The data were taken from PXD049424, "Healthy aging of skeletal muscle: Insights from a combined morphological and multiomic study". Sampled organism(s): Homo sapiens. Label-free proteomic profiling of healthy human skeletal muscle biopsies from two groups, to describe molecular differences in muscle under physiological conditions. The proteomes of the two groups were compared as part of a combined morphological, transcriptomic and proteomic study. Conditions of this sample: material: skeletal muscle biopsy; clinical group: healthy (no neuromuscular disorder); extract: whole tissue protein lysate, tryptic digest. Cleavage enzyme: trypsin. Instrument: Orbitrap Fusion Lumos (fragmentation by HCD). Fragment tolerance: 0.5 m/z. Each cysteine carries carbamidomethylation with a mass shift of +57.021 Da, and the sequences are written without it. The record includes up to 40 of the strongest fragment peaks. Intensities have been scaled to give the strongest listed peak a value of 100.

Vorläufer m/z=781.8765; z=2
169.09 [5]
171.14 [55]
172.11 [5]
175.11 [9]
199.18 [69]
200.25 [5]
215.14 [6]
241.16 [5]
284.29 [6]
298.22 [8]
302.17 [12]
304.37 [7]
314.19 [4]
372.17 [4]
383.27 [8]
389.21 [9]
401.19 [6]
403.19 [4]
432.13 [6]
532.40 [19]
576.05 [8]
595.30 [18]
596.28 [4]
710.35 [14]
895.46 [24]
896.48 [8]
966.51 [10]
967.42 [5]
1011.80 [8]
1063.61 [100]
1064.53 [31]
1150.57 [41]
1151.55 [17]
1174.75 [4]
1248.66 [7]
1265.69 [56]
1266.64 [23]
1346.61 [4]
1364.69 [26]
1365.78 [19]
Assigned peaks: {"y_1": 175.11, "y_2": 304.37, "y_4": 595.30, "y_5": 710.35, "y_7": 895.46, "y_8": 966.51, "y_9": 1063.61, "y_9++": 532.40, "y_10": 1150.57, "y_10++": 576.05, "y_11": 1265.69, "y_12": 1364.69, "b_2": 199.18, "b_3": 298.22, "y_11-NH3": 1248.66, "y_12-H2O": 1346.61, "a_2": 171.14, "y_4 isotope": 596.28, "y_7 isotope": 896.48, "y_8 isotope": 967.42, "y_9 isotope": 1064.53, "y_10 isotope": 1151.55, "y_11 isotope": 1266.64, "y_12 isotope": 1365.78}
Candidate: VVVN[Deamidated]SPANADYQER
Probability: 0.85
Next best: VVVNSPAN[Deamidated]ADYQER (confidence 0.05)
These differ only in where the modification sits.
Mods: deamidation on N4
Elemental formula: C66H103N19O25
Calculated monoisotopic mass: 1561.7373 Da
Protein: Isoform 2 of LIM domain-binding protein 3 (LDB3, O75112-2)
Residues: 108-121
Taxon: Homo sapiens
Neutral mass: 1561.738 Da